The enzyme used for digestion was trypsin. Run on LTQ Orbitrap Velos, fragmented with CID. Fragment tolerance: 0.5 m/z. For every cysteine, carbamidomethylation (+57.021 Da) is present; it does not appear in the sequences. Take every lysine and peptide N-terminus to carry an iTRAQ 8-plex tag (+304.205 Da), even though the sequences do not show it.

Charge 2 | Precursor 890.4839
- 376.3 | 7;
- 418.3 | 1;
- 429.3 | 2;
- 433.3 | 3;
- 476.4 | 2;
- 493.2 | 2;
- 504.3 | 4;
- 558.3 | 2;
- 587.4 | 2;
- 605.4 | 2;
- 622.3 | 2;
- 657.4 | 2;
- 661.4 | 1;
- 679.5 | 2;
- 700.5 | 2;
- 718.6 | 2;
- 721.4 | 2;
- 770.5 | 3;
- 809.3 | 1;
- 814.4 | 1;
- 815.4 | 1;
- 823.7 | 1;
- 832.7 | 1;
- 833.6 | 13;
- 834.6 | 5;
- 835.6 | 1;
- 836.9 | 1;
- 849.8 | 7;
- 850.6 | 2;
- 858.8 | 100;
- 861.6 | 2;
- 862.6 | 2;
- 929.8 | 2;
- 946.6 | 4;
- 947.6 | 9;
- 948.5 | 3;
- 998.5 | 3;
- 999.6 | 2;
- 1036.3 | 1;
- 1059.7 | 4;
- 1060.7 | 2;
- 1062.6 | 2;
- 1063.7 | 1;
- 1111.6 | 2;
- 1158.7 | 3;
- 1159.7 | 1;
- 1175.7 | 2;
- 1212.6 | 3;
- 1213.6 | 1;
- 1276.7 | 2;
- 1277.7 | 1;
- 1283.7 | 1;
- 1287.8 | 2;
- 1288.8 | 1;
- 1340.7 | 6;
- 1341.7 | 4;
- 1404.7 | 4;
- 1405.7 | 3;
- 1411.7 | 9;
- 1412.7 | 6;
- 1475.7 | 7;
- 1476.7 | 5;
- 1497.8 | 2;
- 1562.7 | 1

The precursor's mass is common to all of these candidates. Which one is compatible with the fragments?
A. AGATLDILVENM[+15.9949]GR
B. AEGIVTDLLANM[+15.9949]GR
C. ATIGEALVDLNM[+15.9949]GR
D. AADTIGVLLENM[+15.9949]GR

AGATLDILVENM[+15.9949]GR, listed as A. Counting the matched b and y ions gives 18 for A, 4 for B, 6 for C and 8 for D.

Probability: 99%
Fragment annotation: y(5) at 622.3, y(6) at 721.4, y(8) at 947.6, y(9) at 1062.6, y(11) at 1276.7, y(13) at 1404.7, b(1) at 376.3, b(2) at 433.3, b(3) at 504.3, b(4) at 605.4, b(5) at 718.6, b(6) at 833.6, b(7) at 946.6, b(8) at 1059.7, b(9) at 1158.7, b(10) at 1287.8, y(8) isotope at 948.5, b(8) isotope at 1060.7, y(9) isotope at 1063.7, b(9) isotope at 1159.7, y(11) isotope at 1277.7, b(10) isotope at 1288.8, y(13) isotope at 1405.7